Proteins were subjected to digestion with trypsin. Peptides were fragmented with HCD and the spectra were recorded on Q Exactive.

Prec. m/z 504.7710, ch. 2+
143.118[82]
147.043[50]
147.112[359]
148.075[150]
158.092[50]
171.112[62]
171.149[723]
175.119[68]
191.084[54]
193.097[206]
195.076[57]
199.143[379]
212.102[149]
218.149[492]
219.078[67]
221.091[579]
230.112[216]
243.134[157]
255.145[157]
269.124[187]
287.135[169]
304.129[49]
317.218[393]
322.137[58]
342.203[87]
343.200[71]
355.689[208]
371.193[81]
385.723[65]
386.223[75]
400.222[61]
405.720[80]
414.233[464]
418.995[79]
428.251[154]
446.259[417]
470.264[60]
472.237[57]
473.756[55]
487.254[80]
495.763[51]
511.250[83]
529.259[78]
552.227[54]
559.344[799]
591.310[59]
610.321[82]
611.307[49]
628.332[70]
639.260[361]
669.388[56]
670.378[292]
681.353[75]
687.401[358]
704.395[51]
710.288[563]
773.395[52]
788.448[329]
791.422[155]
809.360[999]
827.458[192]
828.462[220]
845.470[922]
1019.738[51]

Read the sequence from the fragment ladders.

Given a precursor m/z of 504.7710 and a charge of 2+, the neutral mass equals 1007.527 Da.

y ladder as read from the C-terminus, with water plus a proton (19.018) as the base:
y1 147.112: +128.094 = K
y2 218.149: +71.037 = A
y3 317.218: +99.069 = V
y4 446.259: +129.041 = E
y5 559.344: +113.085 = L/I
y6 687.401: +128.057 = Q
y7 788.448: +101.047 = T
y8 845.470: +57.022 = G
Spacing between the final y ion and MH+: 163.06 = Y

b ions: N-terminus first, starting mass one proton (1.007):
b2 221.091: +220.084 = a gap that may be G + Y (this step gives no order)
b3 322.137: +101.046 = T

The peptide assignment is YGTQLEVAK, for which the calculated mass is 1007.529 Da. Note that the steps do not separate L from I.

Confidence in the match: 0.99
Assigned peaks: 147.112: y1; 218.149: y2; 317.218: y3; 446.259: y4; 559.344: y5; 687.401: y6; 788.448: y7; 845.470: y8; 221.091: b2; 322.137: b3; 428.251: y4-H2O; 669.388: y6-H2O; 670.378: y6-NH3; 385.723: y7-H2O++; 827.458: y8-H2O; 414.233: y8-H2O++; 304.129: b3-H2O; 193.097: a2; 495.763: prec-H2O++; 143.118: VA-CO internal; 171.112: VA internal; 212.102: TQ-H2O internal; 230.112: TQ internal; 243.134: LE internal; 269.124: GTQ-H2O internal; 287.135: GTQ internal; 342.203: LEV internal; 371.193: QLE internal; 472.237: TQLE internal